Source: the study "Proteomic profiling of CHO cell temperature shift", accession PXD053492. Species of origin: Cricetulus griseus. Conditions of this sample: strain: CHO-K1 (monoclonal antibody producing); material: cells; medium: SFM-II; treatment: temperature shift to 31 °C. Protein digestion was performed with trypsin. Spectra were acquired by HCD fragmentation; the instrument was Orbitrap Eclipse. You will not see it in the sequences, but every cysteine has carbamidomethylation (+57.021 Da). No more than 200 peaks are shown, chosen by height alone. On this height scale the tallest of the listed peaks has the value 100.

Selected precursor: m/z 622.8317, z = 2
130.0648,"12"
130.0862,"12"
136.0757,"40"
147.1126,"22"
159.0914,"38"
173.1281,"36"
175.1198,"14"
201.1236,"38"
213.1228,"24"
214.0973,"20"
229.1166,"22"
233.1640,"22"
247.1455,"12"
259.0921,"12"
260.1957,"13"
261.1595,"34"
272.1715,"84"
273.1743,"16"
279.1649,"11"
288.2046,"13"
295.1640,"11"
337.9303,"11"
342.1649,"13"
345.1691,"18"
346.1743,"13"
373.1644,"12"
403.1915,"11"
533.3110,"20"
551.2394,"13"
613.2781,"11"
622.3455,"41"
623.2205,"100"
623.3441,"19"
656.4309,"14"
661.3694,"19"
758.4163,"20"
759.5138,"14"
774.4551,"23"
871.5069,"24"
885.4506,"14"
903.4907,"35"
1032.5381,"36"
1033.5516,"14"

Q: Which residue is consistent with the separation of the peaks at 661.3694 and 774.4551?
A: The residue mass of leucine or isoleucine (L/I) is 113.0841, which matches the gap of 113.0857.

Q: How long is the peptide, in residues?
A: Residues: 10.

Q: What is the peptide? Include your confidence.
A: [+42.0106]-AVEELQCIIK [firm]

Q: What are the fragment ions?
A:
  147.1126 y1
  260.1957 y2
  533.3110 y4
  661.3694 y5
  774.4551 y6
  903.4907 y7
  1032.5381 y8
  213.1228 b2
  342.1649 b3
  130.0862 y1-NH3

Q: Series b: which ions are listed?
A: b2 and b3.